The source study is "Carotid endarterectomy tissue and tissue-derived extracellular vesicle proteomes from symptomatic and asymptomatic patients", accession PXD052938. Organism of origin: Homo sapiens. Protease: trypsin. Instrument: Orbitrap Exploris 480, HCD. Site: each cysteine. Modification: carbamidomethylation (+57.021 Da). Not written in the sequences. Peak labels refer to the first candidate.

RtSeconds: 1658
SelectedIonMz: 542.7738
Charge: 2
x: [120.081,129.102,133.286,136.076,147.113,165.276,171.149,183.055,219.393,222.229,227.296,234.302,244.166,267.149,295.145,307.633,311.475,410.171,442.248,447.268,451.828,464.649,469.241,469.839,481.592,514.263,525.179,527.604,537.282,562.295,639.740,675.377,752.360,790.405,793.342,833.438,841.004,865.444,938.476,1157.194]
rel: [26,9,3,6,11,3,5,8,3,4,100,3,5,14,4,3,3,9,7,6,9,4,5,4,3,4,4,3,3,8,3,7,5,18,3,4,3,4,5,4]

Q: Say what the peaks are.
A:
147.113 → y1
447.268 → y4
562.295 → y5
675.377 → y6
790.405 → y7
469.241 → y8++
295.145 → b2
410.171 → b3
129.102 → y1-H2O
267.149 → a2
120.081 → Imm-F

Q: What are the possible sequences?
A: FFDIDSGRK
Estimated confidence: 99%
Not ruled out: none found

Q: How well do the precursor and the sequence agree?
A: Since the calculated m/z is 542.7747, the error works out to -1.7 ppm.

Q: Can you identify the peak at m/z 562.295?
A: That peak, m/z 562.295, is y5: the last 5 residues (DSGRK), charge 1+.

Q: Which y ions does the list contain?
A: y1, y4, y5, y6, y7 and y8.

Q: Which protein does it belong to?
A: Plasma membrane calcium-transporting ATPase 4 (ATP2B4, P23634), residues 941 to 949.